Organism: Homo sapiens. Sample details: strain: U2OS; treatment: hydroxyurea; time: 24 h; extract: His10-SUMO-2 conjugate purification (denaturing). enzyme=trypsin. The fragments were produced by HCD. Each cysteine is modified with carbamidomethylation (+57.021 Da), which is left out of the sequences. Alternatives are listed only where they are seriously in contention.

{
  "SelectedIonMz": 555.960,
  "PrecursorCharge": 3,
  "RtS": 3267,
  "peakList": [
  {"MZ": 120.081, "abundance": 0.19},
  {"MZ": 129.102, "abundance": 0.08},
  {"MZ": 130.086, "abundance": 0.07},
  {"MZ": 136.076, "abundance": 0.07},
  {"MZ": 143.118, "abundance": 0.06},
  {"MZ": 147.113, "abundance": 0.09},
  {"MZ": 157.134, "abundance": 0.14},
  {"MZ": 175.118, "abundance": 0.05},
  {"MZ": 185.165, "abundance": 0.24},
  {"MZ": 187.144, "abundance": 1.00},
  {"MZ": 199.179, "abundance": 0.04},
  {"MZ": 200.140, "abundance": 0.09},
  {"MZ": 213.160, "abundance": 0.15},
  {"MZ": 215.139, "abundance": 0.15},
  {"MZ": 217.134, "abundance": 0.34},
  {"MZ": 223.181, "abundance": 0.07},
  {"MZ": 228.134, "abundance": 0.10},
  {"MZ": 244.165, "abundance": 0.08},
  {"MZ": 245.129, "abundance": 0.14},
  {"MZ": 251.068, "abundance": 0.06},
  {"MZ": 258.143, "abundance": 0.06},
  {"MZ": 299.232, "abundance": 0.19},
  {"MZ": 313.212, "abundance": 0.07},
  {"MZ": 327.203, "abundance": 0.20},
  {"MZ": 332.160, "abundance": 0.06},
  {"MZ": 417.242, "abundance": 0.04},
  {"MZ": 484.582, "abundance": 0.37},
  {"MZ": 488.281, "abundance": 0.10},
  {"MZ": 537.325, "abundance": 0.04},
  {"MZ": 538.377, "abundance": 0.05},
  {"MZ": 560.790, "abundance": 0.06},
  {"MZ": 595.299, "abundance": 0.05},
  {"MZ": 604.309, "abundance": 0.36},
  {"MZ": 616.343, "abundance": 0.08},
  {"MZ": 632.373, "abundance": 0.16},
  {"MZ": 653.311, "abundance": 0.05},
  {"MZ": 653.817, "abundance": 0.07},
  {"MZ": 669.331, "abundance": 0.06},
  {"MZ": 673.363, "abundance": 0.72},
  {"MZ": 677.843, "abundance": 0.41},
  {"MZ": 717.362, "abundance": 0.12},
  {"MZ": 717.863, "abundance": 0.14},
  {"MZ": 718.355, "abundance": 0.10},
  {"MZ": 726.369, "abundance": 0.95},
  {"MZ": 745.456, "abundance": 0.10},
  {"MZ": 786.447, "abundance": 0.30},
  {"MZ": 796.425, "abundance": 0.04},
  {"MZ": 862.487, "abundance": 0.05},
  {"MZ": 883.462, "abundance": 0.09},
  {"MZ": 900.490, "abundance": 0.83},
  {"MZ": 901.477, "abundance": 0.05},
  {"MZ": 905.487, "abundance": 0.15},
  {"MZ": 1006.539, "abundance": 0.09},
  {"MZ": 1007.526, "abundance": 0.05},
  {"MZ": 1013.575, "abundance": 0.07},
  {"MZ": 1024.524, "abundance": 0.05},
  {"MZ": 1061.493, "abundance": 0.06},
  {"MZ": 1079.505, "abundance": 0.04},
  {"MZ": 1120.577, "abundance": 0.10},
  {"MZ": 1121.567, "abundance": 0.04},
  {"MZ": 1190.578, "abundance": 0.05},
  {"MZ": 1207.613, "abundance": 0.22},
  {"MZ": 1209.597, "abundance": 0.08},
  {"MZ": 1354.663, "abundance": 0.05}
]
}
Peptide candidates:
1. TLPFSNTCISRLEK, probability 0.99
Modified residues: only the fixed ones
Elemental formula: C72H120N20O23S
Monoisotopic mass: 1664.8556 Da
Residues the ladder does not order: T1-L2, S10-E13
Peak annotations: 120.081 -> imm F, 129.102 -> y1-H2O, 130.086 -> y1-NH3, 147.113 -> y1, 187.144 -> a2, 215.139 -> b2, 217.134 -> int(PF-CO), 245.129 -> int(PF), 258.143 -> y2-H2O, 332.160 -> int(PFS), 484.582 -> y12^3+, 560.790 -> y9^2+, 595.299 -> y10-H2O^2+, 604.309 -> y10^2+, 632.373 -> y5, 669.331 -> y11-NH3^2+, 677.843 -> y11^2+, 717.362 -> y12-H2O^2+, 717.863 -> y12-NH3^2+, 726.369 -> y12^2+, 745.456 -> y6, 905.487 -> y7, 1006.539 -> y8, 1120.577 -> y9, 1190.578 -> y10-NH3, 1207.613 -> y10
Likely co-fragmented peptide: VLNLGQALER [z=2] - 175.118 -> y1, 213.160 -> b2, 327.203 -> b3, 417.242 -> y3, 488.281 -> y4, 616.343 -> y5, 673.363 -> y6, 786.447 -> y7, 900.490 -> y8, 1013.575 -> y9